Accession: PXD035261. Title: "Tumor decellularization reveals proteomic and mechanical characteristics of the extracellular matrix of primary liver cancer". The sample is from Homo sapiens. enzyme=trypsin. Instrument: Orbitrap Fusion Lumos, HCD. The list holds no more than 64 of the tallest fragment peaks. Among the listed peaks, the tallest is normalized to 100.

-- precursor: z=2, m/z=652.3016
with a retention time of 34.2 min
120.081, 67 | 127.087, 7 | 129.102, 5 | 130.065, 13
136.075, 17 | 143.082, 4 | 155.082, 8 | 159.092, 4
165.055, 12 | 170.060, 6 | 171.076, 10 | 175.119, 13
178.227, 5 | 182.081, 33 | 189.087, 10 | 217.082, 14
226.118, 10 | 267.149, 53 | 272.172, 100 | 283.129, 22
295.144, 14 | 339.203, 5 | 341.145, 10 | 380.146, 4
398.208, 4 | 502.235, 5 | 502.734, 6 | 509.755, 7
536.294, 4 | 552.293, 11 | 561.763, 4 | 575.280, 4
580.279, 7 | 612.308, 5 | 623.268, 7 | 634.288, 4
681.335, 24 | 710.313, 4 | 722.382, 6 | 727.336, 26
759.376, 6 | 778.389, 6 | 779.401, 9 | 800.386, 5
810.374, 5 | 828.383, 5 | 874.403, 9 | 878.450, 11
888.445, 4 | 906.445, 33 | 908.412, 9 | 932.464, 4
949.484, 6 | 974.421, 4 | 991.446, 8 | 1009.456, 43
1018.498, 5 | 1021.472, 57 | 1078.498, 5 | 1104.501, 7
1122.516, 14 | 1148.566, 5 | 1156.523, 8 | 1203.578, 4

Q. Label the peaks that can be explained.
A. imm. F at 120.081 | imm. Y at 136.075 | y1 at 182.081 | internal DT-28 at 189.087 | internal DT at 217.082 | internal PQ at 226.118 | a2 at 267.149 | y2 at 283.129 | b2 at 295.144 | internal PQD at 341.145 | y3-18 at 380.146 | b8-18^2 at 502.235 | b8-18^2 isotope at 502.734 | b4 at 552.293 | b9^2 at 561.763 | y5 at 623.268 | b5 at 681.335 | b6 at 778.389 | a7 at 878.450 | b7 at 906.445 | y7 at 908.412 | y8-18 at 991.446 | y8 at 1009.456 | b8 at 1021.472 | b9-18 at 1104.501 | b9 at 1122.516 | y9 at 1156.523

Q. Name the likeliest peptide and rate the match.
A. FFTREPQDTY (almost certain)

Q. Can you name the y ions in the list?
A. y1, y2, y5, y7, y8 and y9.

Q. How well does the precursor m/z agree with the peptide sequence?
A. Theoretical m/z = 652.3013, thus error = +0.4 ppm.

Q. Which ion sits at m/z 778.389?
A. Ion: b6. m/z: 778.389. Corresponds to the first 6 residues (FFTREP), charge 1+.